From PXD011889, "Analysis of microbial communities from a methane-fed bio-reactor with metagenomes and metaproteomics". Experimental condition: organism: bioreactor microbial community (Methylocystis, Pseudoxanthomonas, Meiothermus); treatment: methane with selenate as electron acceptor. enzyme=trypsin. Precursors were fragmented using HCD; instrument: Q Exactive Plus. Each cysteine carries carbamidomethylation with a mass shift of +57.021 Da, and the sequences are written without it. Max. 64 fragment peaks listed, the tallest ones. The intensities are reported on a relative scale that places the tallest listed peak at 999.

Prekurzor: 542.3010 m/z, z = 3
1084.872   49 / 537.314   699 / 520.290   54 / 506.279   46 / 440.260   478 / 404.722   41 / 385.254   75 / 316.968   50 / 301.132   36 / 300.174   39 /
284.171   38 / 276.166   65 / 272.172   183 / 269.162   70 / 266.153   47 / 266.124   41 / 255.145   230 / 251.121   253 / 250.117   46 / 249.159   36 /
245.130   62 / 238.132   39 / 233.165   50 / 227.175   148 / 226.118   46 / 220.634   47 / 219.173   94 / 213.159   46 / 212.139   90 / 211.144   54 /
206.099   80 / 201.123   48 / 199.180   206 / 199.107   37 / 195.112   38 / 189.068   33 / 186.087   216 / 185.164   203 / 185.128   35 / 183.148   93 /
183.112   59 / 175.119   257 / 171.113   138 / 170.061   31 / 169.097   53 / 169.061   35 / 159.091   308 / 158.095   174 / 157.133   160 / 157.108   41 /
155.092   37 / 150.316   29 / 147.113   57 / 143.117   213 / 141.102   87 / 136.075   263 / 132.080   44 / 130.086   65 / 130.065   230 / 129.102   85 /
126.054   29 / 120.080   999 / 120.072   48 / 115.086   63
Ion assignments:
120.080: imm. F
141.102: int. PA-28
143.117: int. LG-28
157.108: y1-18
158.095: y1-17
169.097: int. PA
171.113: int. LG
175.119: y1
183.148: int. IP-28
186.087: int. GQ
189.068: int. MG
195.112: int. PP
199.180: a2
211.144: int. IP
220.634: y4^2
227.175: b2
245.130: int. LM
255.145: y2-17
269.162: y5^2
272.172: y2
440.260: y4
520.290: y5-17
537.314: y5
Proposed sequence: LLGQFDLMGIPPAPR - 90%
PTMs: none; Theoretical neutral mass: 1623.8807 Da; Matched intensity: 59%; Bond coverage: 5 of 14; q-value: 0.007; Protein: Chaperone protein DnaK (dnaK_1, A0A9W6GRY0); Residues: 448-462; Neutral mass: 1623.881 Da; Residues whose order the peaks leave open: G3-I10, P12-A13